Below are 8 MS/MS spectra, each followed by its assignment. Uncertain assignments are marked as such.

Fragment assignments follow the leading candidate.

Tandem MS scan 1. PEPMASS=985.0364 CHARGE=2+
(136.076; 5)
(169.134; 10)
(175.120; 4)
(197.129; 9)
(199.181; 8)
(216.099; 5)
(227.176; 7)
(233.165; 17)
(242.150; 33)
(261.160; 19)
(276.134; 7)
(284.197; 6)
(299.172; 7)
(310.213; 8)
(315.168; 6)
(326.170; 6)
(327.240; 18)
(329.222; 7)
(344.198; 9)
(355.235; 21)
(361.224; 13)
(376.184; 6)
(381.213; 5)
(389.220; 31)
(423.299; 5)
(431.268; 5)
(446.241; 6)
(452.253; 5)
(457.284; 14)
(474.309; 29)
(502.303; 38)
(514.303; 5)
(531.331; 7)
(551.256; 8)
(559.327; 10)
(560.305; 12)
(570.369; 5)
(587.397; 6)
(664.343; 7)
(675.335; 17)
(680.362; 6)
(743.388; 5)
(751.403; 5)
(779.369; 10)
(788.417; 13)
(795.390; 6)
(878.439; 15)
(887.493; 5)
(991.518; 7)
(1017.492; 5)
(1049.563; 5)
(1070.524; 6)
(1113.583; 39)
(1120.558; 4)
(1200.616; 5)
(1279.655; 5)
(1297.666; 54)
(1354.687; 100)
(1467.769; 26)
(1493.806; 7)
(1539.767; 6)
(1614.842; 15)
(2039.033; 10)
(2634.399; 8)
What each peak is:
m/z 376.18: y3
m/z 560.31: y5
m/z 675.34: y6
m/z 788.42: y7
m/z 887.49: y8
m/z 1113.58: y10
m/z 1200.62: y11
m/z 1297.67: y12
m/z 1354.69: y13
m/z 1467.77: y14
m/z 1614.84: y15
m/z 242.15: b3
m/z 355.24: b4
m/z 502.30: b5
m/z 1279.66: y12-H2O
m/z 327.24: a4
m/z 474.31: a5
m/z 199.18: internal LI-CO
m/z 227.18: internal LI
m/z 233.17: internal IF-CO
m/z 261.16: internal IF
m/z 284.20: internal GLI
m/z 326.17: internal PEV
m/z 431.27: internal GLIF
Candidate peptides: {"AGLIFIGPSPEVIDALGD(cam)K": 0.70, "something unlisted": 0.30}

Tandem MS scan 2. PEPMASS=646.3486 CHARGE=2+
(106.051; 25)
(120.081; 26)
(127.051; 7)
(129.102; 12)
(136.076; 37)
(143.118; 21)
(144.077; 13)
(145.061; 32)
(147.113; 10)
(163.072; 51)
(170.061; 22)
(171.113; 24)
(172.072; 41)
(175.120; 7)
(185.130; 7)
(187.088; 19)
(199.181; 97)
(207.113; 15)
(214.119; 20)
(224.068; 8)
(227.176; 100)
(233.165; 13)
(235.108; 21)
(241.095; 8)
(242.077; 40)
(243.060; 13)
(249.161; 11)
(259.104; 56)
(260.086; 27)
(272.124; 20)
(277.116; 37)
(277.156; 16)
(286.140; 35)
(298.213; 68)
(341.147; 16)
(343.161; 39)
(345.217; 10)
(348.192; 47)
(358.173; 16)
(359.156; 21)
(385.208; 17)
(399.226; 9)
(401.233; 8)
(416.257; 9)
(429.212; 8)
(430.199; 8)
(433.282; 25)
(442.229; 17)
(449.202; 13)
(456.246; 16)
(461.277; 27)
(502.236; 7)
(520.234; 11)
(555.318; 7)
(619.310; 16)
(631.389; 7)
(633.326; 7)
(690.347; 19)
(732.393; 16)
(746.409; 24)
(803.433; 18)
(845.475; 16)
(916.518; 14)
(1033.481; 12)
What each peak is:
m/z 106.05: y1
m/z 163.07: y2
m/z 277.12: y3
m/z 227.18: b2
m/z 298.21: b3
m/z 461.28: b4
m/z 631.39: b6
m/z 746.41: b7
m/z 845.48: b8
m/z 916.52: b9
m/z 145.06: y2-H2O
m/z 259.10: y3-H2O
m/z 260.09: y3-NH3
m/z 358.17: y4-H2O
m/z 359.16: y4-NH3
m/z 429.21: y5-H2O
m/z 430.20: y5-NH3
m/z 199.18: a2
m/z 433.28: a4
m/z 143.12: internal LG-CO
m/z 144.08: internal NG-CO
m/z 171.11: internal LG
m/z 172.07: internal NG
m/z 185.13: internal LA
m/z 207.11: internal AY-CO
m/z 214.12: internal VN
m/z 235.11: internal AY
m/z 249.16: internal YL-CO
m/z 272.12: internal GDV
m/z 277.16: internal YL
m/z 286.14: internal LGD
m/z 343.16: internal GDVA
m/z 348.19: internal LAY
m/z 385.21: internal LGDV
m/z 449.20: internal YLGD
m/z 136.08: imm(Y)
Candidate peptides: {"LLAYLGDVAVNGS": 0.99}
PTMs: none | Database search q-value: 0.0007

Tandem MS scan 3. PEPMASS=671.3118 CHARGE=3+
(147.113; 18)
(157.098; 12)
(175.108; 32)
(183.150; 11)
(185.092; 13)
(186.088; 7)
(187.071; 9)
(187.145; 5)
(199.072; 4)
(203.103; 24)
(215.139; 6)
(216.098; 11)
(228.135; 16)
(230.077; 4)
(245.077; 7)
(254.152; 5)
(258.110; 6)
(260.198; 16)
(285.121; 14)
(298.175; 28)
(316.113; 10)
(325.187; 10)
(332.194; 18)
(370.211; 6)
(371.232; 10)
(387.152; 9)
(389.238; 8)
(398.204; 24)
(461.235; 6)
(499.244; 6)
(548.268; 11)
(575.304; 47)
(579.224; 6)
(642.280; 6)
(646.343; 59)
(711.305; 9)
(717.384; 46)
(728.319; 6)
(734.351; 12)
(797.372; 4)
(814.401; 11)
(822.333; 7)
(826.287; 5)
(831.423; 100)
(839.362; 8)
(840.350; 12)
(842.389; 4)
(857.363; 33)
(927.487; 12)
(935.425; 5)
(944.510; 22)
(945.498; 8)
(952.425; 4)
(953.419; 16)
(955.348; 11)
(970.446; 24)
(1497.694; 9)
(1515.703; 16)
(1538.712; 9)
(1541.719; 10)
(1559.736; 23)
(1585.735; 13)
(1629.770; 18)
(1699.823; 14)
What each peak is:
m/z 147.11: y1
m/z 260.20: y2
m/z 389.24: y3
m/z 575.30: y5
m/z 646.34: y6
m/z 717.38: y7
m/z 831.42: y8
m/z 944.51: y9
m/z 216.10: b2
m/z 826.29: b7
m/z 955.35: b8
m/z 371.23: y3-H2O
m/z 814.40: y8-NH3
m/z 927.49: y9-NH3
m/z 199.07: b2-NH3
m/z 285.12: b3-H3PO4
m/z 398.20: b4-H3PO4
m/z 499.24: b5-H3PO4
m/z 579.22: b5-H2O
m/z 728.32: b7-H3PO4
m/z 857.36: b8-H3PO4
m/z 970.45: b9-H3PO4
m/z 186.09: internal NA
m/z 187.07: internal GE
m/z 187.15: internal LT-CO
m/z 215.14: internal LT
m/z 228.14: internal LN
m/z 230.08: internal ND
m/z 245.08: internal DE
m/z 258.11: internal AGE
m/z 316.11: internal GEE
m/z 370.21: internal LNAA
m/z 387.15: internal AGEE
Candidate peptides: {"SQS(ph)LTNDELLNAAGEELK": 0.95}
PTMs: phosphorylation on S3 | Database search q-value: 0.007

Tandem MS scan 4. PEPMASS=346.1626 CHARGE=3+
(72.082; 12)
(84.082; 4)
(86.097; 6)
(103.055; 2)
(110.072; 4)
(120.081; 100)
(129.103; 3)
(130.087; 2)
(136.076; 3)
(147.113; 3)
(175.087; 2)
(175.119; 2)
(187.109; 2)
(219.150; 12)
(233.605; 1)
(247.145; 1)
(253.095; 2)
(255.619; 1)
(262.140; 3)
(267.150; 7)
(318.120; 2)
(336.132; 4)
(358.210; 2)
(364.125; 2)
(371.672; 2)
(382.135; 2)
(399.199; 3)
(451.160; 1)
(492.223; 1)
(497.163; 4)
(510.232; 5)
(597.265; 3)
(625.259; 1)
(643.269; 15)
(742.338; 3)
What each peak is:
m/z 147.11: y1
m/z 262.14: y2
m/z 399.20: y3
m/z 643.27: y5
m/z 742.34: y6
m/z 371.67: y6^2
m/z 129.10: y1-H2O
m/z 130.09: y1-NH3
m/z 510.23: y4-H2O
m/z 255.62: y4-H2O^2
m/z 625.26: y5-H2O
m/z 267.15: a2
m/z 219.15: internal FV-CO
m/z 247.15: internal FV
m/z 253.10: internal HD
m/z 364.13: internal DT(fo)H-H2O
m/z 382.14: internal DT(fo)H
m/z 497.16: internal DT(fo)HD
m/z 72.08: imm(V)
m/z 84.08: imm(K-NH3)
m/z 110.07: imm(H)
m/z 120.08: imm(F)
Candidate peptides: {"FFVDT(fo)HDK": 0.90}
PTMs: formylation on T5 | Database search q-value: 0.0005

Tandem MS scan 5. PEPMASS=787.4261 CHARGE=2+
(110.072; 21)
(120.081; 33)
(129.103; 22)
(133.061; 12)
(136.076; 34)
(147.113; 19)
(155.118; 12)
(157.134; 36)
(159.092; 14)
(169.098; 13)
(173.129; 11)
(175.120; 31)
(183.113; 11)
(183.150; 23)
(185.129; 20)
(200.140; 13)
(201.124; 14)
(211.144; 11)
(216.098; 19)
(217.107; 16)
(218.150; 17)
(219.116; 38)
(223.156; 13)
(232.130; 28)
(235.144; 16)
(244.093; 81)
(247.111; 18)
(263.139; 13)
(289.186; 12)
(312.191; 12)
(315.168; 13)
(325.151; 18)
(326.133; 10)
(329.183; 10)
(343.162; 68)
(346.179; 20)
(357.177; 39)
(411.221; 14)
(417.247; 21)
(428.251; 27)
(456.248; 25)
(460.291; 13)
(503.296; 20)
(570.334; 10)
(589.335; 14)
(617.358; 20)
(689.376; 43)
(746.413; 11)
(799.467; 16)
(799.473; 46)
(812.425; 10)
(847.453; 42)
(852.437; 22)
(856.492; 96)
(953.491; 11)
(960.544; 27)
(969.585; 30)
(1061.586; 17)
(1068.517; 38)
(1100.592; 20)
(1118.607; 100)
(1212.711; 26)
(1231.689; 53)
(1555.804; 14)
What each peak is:
m/z 147.11: y1
m/z 218.15: y2
m/z 289.19: y3
m/z 417.25: y4
m/z 617.36: y6
m/z 746.41: y7
m/z 847.45: y8
m/z 960.54: y9
m/z 1061.59: y10
m/z 1118.61: y11
m/z 1231.69: y12
m/z 343.16: b3
m/z 456.25: b4
m/z 129.10: y1-H2O
m/z 200.14: y2-H2O
m/z 201.12: y2-NH3
m/z 1100.59: y11-H2O
m/z 325.15: b3-H2O
m/z 326.13: b3-NH3
m/z 315.17: a3
m/z 428.25: a4
m/z 329.18: internal SIQ
m/z 357.18: internal N(deam)QI
Candidate peptides: {"VN(deam)QIGTLTESIQAAK": 0.95}
PTMs: deamidation on N2 | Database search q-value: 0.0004

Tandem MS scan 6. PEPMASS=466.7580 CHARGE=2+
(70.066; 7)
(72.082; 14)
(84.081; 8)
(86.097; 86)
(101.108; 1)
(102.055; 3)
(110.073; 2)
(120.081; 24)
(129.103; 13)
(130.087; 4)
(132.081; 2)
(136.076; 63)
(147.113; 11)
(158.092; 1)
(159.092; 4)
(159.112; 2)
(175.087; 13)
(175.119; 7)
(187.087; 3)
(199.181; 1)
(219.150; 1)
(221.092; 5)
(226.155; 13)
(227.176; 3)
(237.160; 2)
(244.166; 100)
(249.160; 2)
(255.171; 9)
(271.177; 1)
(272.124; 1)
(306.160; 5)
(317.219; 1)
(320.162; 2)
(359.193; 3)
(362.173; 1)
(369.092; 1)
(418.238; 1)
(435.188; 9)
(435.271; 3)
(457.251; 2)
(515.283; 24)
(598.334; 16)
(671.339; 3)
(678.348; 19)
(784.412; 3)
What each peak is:
m/z 147.11: y1
m/z 244.17: y2
m/z 359.19: y3
m/z 515.28: y5
m/z 678.35: y6
m/z 255.17: b2
m/z 418.24: b3
m/z 129.10: y1-H2O
m/z 130.09: y1-NH3
m/z 226.16: y2-H2O
m/z 237.16: b2-H2O
m/z 671.34: b6-H2O
m/z 227.18: a2
m/z 221.09: internal YG
m/z 272.12: internal GVD
m/z 320.16: internal YGV
m/z 435.19: internal YGVD
m/z 70.07: imm(P)
m/z 72.08: imm(V)
m/z 84.08: imm(K-NH3)
m/z 86.10: imm(L/I)
m/z 101.11: imm(K)
m/z 136.08: imm(Y)
Candidate peptides: {"(fo)-LLYGVDPK": 0.90}
PTMs: formylation on the N-terminus | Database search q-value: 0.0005

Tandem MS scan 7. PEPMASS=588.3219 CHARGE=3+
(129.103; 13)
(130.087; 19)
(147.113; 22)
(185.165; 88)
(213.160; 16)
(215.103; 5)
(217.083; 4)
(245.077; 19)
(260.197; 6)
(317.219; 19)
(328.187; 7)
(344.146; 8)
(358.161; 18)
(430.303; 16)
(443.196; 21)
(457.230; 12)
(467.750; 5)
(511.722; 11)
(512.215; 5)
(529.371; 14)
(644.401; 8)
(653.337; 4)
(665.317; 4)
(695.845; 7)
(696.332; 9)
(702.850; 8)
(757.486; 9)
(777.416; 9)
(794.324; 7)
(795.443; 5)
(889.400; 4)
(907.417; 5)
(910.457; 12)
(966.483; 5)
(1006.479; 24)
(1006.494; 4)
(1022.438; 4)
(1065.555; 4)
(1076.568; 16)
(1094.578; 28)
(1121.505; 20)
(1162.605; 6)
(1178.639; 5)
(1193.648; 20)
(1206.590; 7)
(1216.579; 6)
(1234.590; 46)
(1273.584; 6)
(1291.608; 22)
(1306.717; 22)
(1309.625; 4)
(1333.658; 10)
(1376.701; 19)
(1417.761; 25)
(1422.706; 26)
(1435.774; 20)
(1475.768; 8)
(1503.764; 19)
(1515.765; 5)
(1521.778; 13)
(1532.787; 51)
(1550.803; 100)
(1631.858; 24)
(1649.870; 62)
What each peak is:
m/z 147.11: y1
m/z 260.20: y2
m/z 317.22: y3
m/z 430.30: y4
m/z 529.37: y5
m/z 644.40: y6
m/z 757.49: y7
m/z 910.46: y8
m/z 1094.58: y10
m/z 1193.65: y11
m/z 1435.77: y13
m/z 1550.80: y14
m/z 1649.87: y15
m/z 213.16: b2
m/z 328.19: b3
m/z 457.23: b4
m/z 1006.48: b9
m/z 1234.59: b11
m/z 1333.66: b12
m/z 1503.76: b14
m/z 129.10: y1-H2O
m/z 130.09: y1-NH3
m/z 1076.57: y10-H2O
m/z 1417.76: y13-H2O
m/z 1532.79: y14-H2O
m/z 1631.86: y15-H2O
m/z 1216.58: b11-H2O
m/z 185.17: a2
m/z 1206.59: a11
m/z 1475.77: a14
m/z 215.10: internal VD
m/z 217.08: internal DE-CO
m/z 245.08: internal DE
m/z 344.15: internal VDE
m/z 358.16: internal DEL
Candidate peptides: {"LVDELVALDIDVLGIK with a calcium ion in place of two protons (+37.947 Da) (unlocalised)": 0.90}

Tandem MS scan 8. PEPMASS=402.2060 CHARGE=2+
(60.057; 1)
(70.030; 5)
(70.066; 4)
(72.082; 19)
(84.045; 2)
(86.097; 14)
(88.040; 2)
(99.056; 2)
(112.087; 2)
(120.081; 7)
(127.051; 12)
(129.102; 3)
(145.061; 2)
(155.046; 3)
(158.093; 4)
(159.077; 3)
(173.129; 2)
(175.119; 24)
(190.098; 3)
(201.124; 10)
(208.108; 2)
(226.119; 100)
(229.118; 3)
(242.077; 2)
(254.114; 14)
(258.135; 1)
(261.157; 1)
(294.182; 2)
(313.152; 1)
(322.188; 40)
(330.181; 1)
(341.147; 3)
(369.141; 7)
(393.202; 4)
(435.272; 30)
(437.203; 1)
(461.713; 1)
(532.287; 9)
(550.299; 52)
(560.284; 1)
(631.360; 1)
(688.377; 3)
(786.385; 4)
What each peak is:
m/z 175.12: y1
m/z 322.19: y2
m/z 435.27: y3
m/z 550.30: y4
m/z 155.05: b2
m/z 254.11: b3
m/z 369.14: b4
m/z 158.09: y1-NH3
m/z 532.29: y4-H2O
m/z 631.36: y5-H2O
m/z 688.38: y6-H2O
m/z 70.03: a1
m/z 127.05: a2
m/z 226.12: a3
m/z 341.15: a4
m/z 393.20: precursor-H2O^2
m/z 201.12: internal DI-CO
m/z 229.12: internal DI
m/z 72.08: imm(V)
m/z 86.10: imm(L/I)
m/z 88.04: imm(D)
m/z 112.09: imm(R-NH3)
m/z 120.08: imm(F)
Candidate peptides: {"N(-nh3)GVDIFR": 0.75, "something unlisted": 0.25}

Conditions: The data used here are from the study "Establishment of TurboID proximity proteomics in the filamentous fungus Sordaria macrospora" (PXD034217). Derived from Sordaria macrospora. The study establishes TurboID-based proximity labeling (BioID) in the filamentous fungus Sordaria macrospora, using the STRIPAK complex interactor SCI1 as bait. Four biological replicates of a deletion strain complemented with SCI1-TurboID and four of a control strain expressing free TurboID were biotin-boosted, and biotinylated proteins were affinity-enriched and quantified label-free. The sample was digested using trypsin. Note that the instrument was Q Exactive HF. Peaks come from MaxQuant's processed lists, in which most multiply charged fragments are given as 1+.